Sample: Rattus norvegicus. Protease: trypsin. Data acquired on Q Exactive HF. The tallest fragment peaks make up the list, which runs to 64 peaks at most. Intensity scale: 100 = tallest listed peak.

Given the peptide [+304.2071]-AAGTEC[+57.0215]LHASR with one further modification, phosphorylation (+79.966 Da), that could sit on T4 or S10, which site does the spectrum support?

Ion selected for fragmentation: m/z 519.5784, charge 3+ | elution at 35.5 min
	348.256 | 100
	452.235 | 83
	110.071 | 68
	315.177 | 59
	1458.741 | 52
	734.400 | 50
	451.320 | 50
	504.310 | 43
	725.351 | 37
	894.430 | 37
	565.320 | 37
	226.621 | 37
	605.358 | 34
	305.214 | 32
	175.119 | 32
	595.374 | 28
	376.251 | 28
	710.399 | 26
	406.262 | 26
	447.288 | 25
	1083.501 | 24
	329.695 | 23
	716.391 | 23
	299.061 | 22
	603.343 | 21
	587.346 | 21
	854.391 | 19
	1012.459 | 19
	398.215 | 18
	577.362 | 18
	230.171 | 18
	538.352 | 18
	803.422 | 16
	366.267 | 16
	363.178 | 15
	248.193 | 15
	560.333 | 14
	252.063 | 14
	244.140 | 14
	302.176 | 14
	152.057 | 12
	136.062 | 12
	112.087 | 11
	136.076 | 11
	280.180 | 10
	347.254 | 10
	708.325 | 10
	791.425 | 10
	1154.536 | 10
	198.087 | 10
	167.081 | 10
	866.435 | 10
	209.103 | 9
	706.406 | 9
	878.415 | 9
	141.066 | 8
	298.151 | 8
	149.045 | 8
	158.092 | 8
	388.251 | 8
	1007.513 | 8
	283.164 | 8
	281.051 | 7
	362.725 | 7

There is a fit between b4 at 605.358, b5 at 734.400 and b6 at 894.430 and S10, and none between b4 at 605.358, b5 at 734.400 and b6 at 894.430 and T4. The modification is on S10: [+304.2071]-AAGTEC[+57.0215]LHAS[+79.9663]R.

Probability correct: 99%
What each peak is: 175.119 (y1) | 376.251 (b1) | 447.288 (b2) | 504.310 (b3) | 605.358 (b4) | 734.400 (b5) | 894.430 (b6) | 1007.513 (b7) | 158.092 (y1-NH3) | 244.140 (y2-H3PO4) | 315.177 (y3-H3PO4) | 452.235 (y4-H3PO4) | 226.621 (y4-H3PO4++) | 565.320 (y5-H3PO4) | 283.164 (y5-H3PO4++) | 725.351 (y6-H3PO4) | 363.178 (y6-H3PO4++) | 854.391 (y7-H3PO4) | 1012.459 (y9-H3PO4) | 1083.501 (y10-H3PO4) | 587.346 (b4-H2O) | 716.391 (b5-H2O) | 348.256 (a1) | 577.362 (a4) | 706.406 (a5) | 866.435 (a6) | 209.103 (HA internal) | 110.071 (H immonium) | 112.087 (R-NH3 immonium) | 305.214 (cleaved tag)